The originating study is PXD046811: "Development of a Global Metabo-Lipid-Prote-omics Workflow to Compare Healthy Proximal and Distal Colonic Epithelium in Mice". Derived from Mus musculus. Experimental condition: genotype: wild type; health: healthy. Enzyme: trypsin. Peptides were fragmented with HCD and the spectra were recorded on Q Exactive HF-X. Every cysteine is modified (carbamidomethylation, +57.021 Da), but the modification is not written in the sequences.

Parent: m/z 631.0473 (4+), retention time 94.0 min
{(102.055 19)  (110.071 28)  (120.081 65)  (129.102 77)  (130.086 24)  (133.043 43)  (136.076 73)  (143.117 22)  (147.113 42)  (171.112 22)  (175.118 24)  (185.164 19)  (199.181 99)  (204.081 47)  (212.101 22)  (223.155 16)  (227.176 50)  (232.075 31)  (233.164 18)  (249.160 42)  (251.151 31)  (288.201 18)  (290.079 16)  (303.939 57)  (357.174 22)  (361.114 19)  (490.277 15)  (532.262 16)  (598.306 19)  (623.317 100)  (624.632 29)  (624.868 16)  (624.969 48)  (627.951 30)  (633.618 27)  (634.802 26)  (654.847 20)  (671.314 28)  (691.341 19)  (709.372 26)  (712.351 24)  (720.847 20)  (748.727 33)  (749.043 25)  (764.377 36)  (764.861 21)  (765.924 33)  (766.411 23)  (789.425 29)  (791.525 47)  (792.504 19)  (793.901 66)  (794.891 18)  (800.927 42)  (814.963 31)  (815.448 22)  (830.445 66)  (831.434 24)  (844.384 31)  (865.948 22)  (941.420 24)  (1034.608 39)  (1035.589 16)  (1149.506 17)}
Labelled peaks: 147.113: y(1), 671.314: y(12)^2+, 720.847: y(13)^2+, 764.377: y(14)^2+, 844.384: y(15)^2+, 633.618: y(17)^3+, 251.151: b(2), 623.317: b(6), 129.102: y(1)-18, 130.086: y(1)-17, 712.351: y(13)-17^2+, 941.420: y(17)-17^2+, 490.277: b(5)-18, 223.155: a(2), 110.071: H immonium, 133.043: C(cam) immonium, 136.076: Y immonium
First choice: HIGSIDPNCSVSDVVKDAYDMAK
Conf.: 90%
Monoisotopic mass: 2520.1625 Da; Mass error: -0.9 ppm; Source protein: [Pyruvate dehydrogenase (acetyl-transferring)] kinase isozyme 2, mitochondrial (Pdk2, Q9JK42); Measured neutral mass: 2520.160 Da; Order taken from the database: H1-I2, G3-D6, P7-N8, S12-A22